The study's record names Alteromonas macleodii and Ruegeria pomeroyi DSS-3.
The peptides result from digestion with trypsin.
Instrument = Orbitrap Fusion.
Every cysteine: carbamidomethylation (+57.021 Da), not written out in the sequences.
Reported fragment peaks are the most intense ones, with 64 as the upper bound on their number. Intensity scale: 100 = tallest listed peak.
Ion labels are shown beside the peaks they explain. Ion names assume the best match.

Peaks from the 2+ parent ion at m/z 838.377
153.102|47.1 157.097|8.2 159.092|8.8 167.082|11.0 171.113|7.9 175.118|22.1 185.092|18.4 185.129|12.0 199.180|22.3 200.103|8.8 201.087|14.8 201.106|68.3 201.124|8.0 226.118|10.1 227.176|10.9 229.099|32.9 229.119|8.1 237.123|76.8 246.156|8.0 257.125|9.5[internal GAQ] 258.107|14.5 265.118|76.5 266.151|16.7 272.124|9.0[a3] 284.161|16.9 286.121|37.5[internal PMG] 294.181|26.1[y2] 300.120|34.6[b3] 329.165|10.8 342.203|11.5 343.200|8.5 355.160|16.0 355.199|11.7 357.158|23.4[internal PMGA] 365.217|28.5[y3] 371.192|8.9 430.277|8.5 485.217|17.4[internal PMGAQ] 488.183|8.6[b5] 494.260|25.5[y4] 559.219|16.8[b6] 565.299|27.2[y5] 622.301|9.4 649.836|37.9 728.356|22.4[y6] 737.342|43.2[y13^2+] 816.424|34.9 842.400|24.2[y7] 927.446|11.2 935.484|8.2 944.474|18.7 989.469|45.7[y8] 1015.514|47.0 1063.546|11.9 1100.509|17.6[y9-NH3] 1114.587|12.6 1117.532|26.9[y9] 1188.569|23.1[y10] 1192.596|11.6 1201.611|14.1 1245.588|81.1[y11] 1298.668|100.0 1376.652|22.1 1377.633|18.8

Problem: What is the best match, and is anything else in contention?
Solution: SDPMGAQFNYAEAFK
Certainty: 99%
Also possible: none

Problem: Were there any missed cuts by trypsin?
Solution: No missed sites.

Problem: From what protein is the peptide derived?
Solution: Catalase-peroxidase (katG, Q5LLG6, Ruegeria pomeroyi), residues 46 to 60.

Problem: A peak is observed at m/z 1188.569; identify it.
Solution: mz=1188.569; ion=y10; description=the last 10 residues (AQFNYAEAFK), charge 1+

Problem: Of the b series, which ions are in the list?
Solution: b3, b5 and b6.